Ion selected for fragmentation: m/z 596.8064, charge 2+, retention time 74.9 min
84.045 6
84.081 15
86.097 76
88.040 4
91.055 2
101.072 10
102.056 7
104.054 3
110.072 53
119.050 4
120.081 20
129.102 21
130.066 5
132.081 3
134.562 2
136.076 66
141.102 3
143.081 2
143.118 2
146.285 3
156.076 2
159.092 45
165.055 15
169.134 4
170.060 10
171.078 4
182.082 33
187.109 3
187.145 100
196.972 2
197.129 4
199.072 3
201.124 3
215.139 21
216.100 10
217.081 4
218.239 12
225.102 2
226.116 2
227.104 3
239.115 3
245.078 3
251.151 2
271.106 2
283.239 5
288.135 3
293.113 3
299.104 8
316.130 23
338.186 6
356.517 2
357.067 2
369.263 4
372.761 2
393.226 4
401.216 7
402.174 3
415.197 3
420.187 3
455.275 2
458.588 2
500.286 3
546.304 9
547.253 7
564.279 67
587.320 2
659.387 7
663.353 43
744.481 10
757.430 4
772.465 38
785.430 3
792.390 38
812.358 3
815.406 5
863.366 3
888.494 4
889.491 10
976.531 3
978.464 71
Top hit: TIWEVPERY, 0.99
Modified residues: none; Formula: C56H81N13O16; Calculated mass: 1191.5924 Da; Precursor error: +4.9 ppm; Intensity explained: 62%; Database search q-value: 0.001; From protein: Mitogen-activated protein kinase 14 (MAPK14, Q16539); Protein positions: 16-24
Peak assignments:
mz,ion
84.045,E-H2O immonium
86.097,L/I immonium
102.056,E immonium
136.076,Y immonium
159.092,W immonium
182.082,y1
187.145,a2
197.129,b2-H2O
215.139,b2
227.104,int(PE)
288.135,int(WE-CO)
316.130,int(WE)
338.186,y2
401.216,b3
415.197,int(WEV)
547.253,y4-NH3
564.279,y4
663.353,y5
792.390,y6
978.464,y7

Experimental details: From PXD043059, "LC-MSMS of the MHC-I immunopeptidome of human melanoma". The analysed material came from Homo sapiens. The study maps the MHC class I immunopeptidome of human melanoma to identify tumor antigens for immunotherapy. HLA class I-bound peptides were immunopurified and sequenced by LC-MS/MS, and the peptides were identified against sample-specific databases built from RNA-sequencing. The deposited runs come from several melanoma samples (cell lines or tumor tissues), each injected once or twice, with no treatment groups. Experimental condition: extract: MHC class I immunoprecipitated peptides. No digest: the peptides were measured without adding a protease. MS instrument: orbitrap.